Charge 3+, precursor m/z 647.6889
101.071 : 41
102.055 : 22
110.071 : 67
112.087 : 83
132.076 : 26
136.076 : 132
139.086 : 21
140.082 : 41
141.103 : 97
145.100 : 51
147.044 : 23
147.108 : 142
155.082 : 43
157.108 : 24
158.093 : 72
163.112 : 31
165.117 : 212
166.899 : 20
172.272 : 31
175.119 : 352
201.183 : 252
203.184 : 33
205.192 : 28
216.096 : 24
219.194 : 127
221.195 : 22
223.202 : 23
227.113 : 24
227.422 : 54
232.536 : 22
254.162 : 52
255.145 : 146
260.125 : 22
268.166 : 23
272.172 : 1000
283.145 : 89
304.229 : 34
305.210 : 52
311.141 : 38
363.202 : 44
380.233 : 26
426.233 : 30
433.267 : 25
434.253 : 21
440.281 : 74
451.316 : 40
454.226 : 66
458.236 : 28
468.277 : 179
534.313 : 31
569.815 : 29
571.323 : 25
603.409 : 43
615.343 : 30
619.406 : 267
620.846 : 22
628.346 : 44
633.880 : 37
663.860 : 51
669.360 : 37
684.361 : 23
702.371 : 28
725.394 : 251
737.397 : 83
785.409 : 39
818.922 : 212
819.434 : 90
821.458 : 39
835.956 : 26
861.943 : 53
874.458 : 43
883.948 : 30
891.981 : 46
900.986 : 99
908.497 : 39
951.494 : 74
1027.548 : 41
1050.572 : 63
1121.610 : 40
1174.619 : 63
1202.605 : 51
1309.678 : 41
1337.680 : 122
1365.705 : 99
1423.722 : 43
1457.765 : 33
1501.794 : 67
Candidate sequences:
- [+304.2054]-YFSTAVSRPGLGEPR, confident
Mods: an iTRAQ 8-plex tag on the N-terminus
Chemical formula: C80[13C]7H137N24[15N]O25
Monoisotopic mass: 1940.0423 Da
Mass error: +1.3 ppm
Bond coverage: 11 of 14
Taxon: Capra hircus
Neutral mass: 1940.045 Da
Peak identities:
mz,ion
102.055,Imm-E
112.087,Imm-R-17
136.076,Imm-Y
155.082,int(PG)
157.108,y1-18
158.093,y1-17
175.119,y1
254.162,y2-18
255.145,y2-17
260.125,int(STA)
268.166,int(PGL)
272.172,y2
363.202,y7^2
440.281,a1
454.226,int(PGLGE)
458.236,y4
468.277,b1
569.815,y11^2
571.323,y5
615.343,b2
628.346,y6
663.860,y13^2
684.361,b3-18
702.371,b3
725.394,y7
737.397,y14^2
785.409,b4-18
874.458,b5
951.494,y9-17
1050.572,y10-17
1121.610,y11-17
1309.678,y13-17

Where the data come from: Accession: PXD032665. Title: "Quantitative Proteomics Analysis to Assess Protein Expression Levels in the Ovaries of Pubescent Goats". Source organism: Capra hircus. Recorded for this sample: strain: Anhui white goat; material: ovary; itraq mix: prepubertal and pubertal ovaries. Proteins were cut into peptides with trypsin. Note that the instrument was Q Exactive HF.